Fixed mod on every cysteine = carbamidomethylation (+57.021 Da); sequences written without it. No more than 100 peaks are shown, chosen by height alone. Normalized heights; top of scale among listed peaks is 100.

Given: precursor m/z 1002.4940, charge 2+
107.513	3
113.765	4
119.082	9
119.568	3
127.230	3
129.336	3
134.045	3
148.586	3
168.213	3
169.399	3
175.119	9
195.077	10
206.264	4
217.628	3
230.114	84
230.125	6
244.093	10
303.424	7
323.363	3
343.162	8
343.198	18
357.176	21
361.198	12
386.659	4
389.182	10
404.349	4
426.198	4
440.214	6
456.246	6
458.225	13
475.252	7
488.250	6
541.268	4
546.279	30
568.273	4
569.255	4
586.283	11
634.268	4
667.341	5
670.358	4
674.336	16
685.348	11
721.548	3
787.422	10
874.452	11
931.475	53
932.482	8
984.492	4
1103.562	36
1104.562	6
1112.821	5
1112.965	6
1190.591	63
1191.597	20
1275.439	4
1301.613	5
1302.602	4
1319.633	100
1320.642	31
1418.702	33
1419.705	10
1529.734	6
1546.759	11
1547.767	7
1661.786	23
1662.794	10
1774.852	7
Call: TQIDQVESTAGSLQGQWR (prob. 99%)
Modified residues: none
Molecular formula: C84H134N26O31
Matched intensity: 83%
Backbone bonds with an ion: 14 of 17
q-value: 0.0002
Protein match: ESAT-6-like protein EsxB (esxB, P9WNK5)
Residues: 27-44
Organism: Mycobacterium tuberculosis
Precursor neutral mass: 2002.973 Da
Order not fixed by the main ion series: T1-Q2, T9-A10, G15-Q16
Explained peaks: y1 = 175.119 | b2 = 230.114 | DQ internal = 244.093 | DQV internal = 343.162 | b3 = 343.198 | QID internal = 357.176 | y2 = 361.198 | b4-H2O = 440.214 | IDQV internal = 456.246 | b4 = 458.225 | y4 = 546.279 | b5-H2O = 568.273 | b5-NH3 = 569.255 | b5 = 586.283 | b6-H2O = 667.341 | y5 = 674.336 | b6 = 685.348 | y6 = 787.422 | y7 = 874.452 | y8 = 931.475 | y8+i = 932.482 | y9-H2O = 984.492 | y10 = 1103.562 | y10+i = 1104.562 | y11 = 1190.591 | y11+i = 1191.597 | y12-H2O = 1301.613 | y12 = 1319.633 | y12+i = 1320.642 | y13 = 1418.702 | y13+i = 1419.705 | y14-NH3 = 1529.734 | y14 = 1546.759 | y14+i = 1547.767 | y15 = 1661.786 | y15+i = 1662.794

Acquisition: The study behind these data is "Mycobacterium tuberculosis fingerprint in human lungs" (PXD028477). The study covers Homo sapiens and Mycobacterium tuberculosis H37Rv. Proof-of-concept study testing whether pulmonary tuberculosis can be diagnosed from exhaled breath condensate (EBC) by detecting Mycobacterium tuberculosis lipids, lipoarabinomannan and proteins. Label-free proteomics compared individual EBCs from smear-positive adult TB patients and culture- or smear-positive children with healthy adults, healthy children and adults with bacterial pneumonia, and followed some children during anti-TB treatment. Sample conditions: material: exhaled breath condensate; extract: total protein, trypsin digest. Peptides were produced with trypsin as the protease. The mass spectrometer used for acquisition was Q Exactive HF-X.